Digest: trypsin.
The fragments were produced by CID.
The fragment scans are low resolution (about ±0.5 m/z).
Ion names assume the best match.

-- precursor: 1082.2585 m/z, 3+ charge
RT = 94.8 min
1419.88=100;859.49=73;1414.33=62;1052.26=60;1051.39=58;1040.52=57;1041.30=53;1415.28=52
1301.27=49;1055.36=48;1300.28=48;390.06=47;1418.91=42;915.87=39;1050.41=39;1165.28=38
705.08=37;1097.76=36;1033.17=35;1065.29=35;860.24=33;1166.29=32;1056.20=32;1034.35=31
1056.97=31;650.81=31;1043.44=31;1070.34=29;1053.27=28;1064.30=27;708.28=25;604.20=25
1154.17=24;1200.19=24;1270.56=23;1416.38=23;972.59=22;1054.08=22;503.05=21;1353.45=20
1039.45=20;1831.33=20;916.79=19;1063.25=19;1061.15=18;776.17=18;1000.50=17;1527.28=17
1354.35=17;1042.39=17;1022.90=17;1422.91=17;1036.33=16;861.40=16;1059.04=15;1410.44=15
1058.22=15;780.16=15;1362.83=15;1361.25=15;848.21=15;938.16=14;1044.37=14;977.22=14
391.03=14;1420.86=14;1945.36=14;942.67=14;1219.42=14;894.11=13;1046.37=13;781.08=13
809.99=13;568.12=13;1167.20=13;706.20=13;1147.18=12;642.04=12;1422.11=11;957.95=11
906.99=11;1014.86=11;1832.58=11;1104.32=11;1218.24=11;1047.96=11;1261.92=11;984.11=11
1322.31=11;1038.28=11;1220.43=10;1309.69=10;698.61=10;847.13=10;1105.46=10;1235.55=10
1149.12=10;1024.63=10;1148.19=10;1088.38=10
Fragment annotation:
- y3, 390.06
- y4, 503.05
- y5, 604.20
- y6, 705.08
- y7, 776.17
- y8, 847.13
- y10, 1104.32
- y12, 1300.28
- y12++, 650.81
- y13, 1414.33
- y17++, 942.67
- y19++, 1040.52
- y20++, 1097.76
- y21++, 1154.17
- y26++, 1422.91
- b9, 938.16
- b10, 1051.39
- b11, 1165.28
- b15++, 809.99
- b16++, 859.49
- b17++, 915.87
- b24++, 1270.56
- b27-H2O++, 1418.91
- y3 M+1, 391.03
- y6 M+1, 706.20
- b11 M+1, 1166.29
- y12 M+1, 1301.27
- y13 M+1, 1415.28
Top candidate: ISLSPAQQLLNPVEQVLNPVQEAATTISQR, probability 90%
Precursor mass error: +2.3 ppm
Intensity explained: 39%
Cleavages seen: 16 of 29
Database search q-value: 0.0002